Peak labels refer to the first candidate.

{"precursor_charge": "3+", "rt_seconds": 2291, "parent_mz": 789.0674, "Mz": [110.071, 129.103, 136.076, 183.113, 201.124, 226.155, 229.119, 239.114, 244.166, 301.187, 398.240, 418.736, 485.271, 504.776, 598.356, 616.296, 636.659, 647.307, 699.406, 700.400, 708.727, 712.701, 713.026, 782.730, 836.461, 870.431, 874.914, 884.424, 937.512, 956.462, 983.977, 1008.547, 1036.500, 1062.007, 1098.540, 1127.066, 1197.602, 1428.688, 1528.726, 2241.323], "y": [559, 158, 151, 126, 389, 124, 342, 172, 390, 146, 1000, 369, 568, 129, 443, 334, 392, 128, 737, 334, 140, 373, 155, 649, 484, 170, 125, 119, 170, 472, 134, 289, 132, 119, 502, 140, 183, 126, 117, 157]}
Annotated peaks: y4 (398.24) | y7 (699.41) | y5 (485.27) | immonium H (110.07) | b10 (1098.54) | y8 (836.46) | y6 (598.36) | y2 (244.17) | a2 (201.12) | y8 2+ (418.74) | b2 (229.12) | y10 (1008.55) | b11 (1197.60) | TH internal (239.11) | y9 (937.51) | y1-H2O (129.10) | y20 3+ (713.03) | y3 (301.19) | y10 2+ (504.78) | b13 (1428.69) | y2-H2O (226.16) | b16 2+ (884.42)
Leading candidate: LDIDSRPTAEVC(+57.02)ATHTISPGPK
Assignment confidence: 0.99
Other candidates: none
Modifications: carbamidomethylation on C12; Formula: C100H165N29O35S; Calculated monoisotopic mass: 2364.1744 Da; Precursor error: +2.5 ppm; Matched intensity: 64%; From protein: Collectin-10 (COLEC10, Q9Y6Z7); Protein positions: 28-49; Order not shown by the fragments: L1-D2, I3-E10, P21-K22

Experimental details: The sample is from Homo sapiens. Tandem mass spectra were obtained by HCD.